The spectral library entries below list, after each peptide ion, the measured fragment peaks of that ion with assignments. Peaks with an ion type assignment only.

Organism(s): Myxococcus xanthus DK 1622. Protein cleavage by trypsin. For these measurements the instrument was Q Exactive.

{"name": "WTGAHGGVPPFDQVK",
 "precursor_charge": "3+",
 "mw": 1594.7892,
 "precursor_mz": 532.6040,
 "MZ": [110.07,120.08,129.10,130.09,131.08,147.11,159.08,159.09,195.09,217.13,244.09,245.13,246.18,252.11,260.14,266.12,288.13,351.18,356.23,357.21,360.15,367.20,374.24,391.16,415.72,457.21,488.21,489.27,585.27,587.28,590.81,636.34,649.28,667.29,684.33,705.36,733.39,738.37,748.35,766.36,812.44,830.44,1043.55],
 "ab": [38,23,47,21,13,33,14,100,6,8,10,6,10,6,8,8,5,13,7,11,12,31,11,7,96,24,23,15,20,16,7,23,5,18,16,8,99,23,7,32,7,95,11],
 "ann": ["imm. H","imm. F","y1-H2O","y1-NH3","internal TG-CO","y1","internal TG","imm. W","internal HG","internal PF-CO","internal DQ","internal PF","y2","internal HGG","a2","internal GAH","b2","internal HGGV","y3-H2O","y3-NH3","internal PFD","y6++","y3","internal FDQ","y7++","internal PPFD","internal PFDQ","y4","internal PPFDQ","internal PFDQV","y11++","y5","b7-H2O","b7","internal PPFDQV","y14++","y6","a8","b8-H2O","b8","y7-H2O","y7","y10"]}
Probability correct: 0.99

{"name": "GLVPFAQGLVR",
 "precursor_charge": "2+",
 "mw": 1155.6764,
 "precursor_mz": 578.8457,
 "MZ": [84.05,86.10,101.07,112.09,120.08,143.12,158.09,169.13,171.11,175.12,185.16,197.13,213.16,217.13,245.13,270.18,316.17,444.26,572.35,643.39,790.46,870.48,887.51],
 "ab": [2,89,4,2,28,24,4,3,50,30,9,2,3,44,19,7,8,45,10,48,33,2,100],
 "ann": ["imm. Q-NH3","imm. L/I","imm. Q","imm. R-NH3","imm. F","a2","y1-NH3","internal VP-CO","b2","y1","internal LV-CO","internal VP","internal LV","internal PF-CO","internal PF","b3","internal PFA","y8++","y5","y6","y7","y8-NH3","y8"]}
Probability correct: 0.99

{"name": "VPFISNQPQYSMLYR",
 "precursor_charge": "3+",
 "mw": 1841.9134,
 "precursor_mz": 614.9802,
 "MZ": [136.08,158.09,169.13,175.12,197.13,283.14,321.16,330.14,338.18,344.20,358.21,429.28,445.25,451.27,457.28,516.32,520.75,529.26,544.32,582.31,640.34,658.36,669.34,687.35,769.39,832.40,943.43,960.46,1057.51],
 "ab": [61,6,12,45,18,11,9,9,17,21,15,10,7,23,16,11,14,20,11,25,7,17,76,10,14,100,21,23,36],
 "ann": ["imm. Y","y1-NH3","a2","y1","b2","y4-NH3++","y2-NH3","internal SNQ","y2","b3","internal PFI","a4","internal PFIS","y3","b4","a5","y8-NH3++","y8++","b5","y4","b6-H2O","b6","y5","internal PFISNQ","b7-NH3","y6","y7-NH3","y7","y8"]}
Probability correct: 0.99

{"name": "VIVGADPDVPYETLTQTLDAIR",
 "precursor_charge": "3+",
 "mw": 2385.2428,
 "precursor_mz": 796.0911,
 "MZ": [169.13,175.12,185.09,185.17,187.14,197.13,201.12,213.09,213.16,215.14,228.13,229.12,230.11,231.10,233.13,261.12,288.20,312.16,312.23,328.11,341.22,343.16,359.24,369.25,390.17,399.73,427.18,440.29,474.27,491.21,555.32,587.35,688.40,703.37,751.89,760.90,767.40,798.45,799.43,816.46,838.46,866.46,917.51,1013.56,1030.59,1113.62,1131.64,1242.68,1260.67,1502.78,1520.79],
 "ab": [6,50,4,68,17,7,14,25,73,12,11,21,7,5,22,24,6,22,5,13,7,45,38,4,29,4,5,4,25,17,19,24,50,5,10,5,21,11,11,35,5,55,100,5,21,5,34,4,11,22,33],
 "ann": ["internal VP-CO","y1","internal DP-CO","a2","internal TL-CO","internal VP","internal LD-CO","internal DP","b2","internal TL","internal VGA","internal LD","internal TQ","internal ET","internal PY-CO","internal PY","y2","internal PDV","b3","internal DPD","internal IVGA","internal VGAD","y3","b4","internal PYE","y7-H2O++","internal DPDV","b5","y4","internal PYET","b6","y5","y6","y12-H2O++","y13-H2O++","y13++","b8","y7-H2O","y7-NH3","y7","a9","b9","y8","y9-NH3","y9","y10-H2O","y10","y11-H2O","y11","y13-H2O","y13"]}
Probability correct: 0.99